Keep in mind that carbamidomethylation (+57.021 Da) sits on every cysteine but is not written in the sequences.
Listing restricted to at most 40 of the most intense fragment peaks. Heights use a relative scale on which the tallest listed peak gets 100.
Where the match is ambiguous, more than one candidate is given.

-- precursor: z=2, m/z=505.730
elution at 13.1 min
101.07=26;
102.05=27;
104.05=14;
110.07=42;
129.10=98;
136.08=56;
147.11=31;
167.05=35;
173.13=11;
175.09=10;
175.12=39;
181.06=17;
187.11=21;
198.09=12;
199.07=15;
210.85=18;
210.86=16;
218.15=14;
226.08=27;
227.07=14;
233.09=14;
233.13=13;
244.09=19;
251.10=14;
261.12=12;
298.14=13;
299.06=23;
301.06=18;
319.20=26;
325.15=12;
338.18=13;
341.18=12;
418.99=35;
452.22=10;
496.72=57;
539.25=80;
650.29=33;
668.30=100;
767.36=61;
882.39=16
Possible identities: {"QDVESNYR": 0.99}
Modified residues: none
Elemental formula: C41H63N13O17
Matched intensity: 54%
Bond coverage: 7 of 7
Protein: Major antigen-like (LOC116302482, A0A6P8ILJ0)
Residues whose order the peaks leave open: none
Identified fragments:
ion	m/z
a1	101.07
immonium E	102.05
immonium Y	136.08
y1	175.12
b2-18	226.08
b2-17	227.07
b2	244.09
y4-18^2	261.12
b3-18	325.15
y2	338.18
y3	452.22
precursor-18^2	496.72
y4	539.25
y5-18	650.29
y5	668.30
y6	767.36
y7	882.39

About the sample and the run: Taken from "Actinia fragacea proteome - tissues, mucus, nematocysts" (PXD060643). The sample was prepared from Actinia fragacea. Sample details: extract: SDT buffer protein extract, trypsin digest. The protease here was trypsin. Note that the instrument was Q Exactive HF.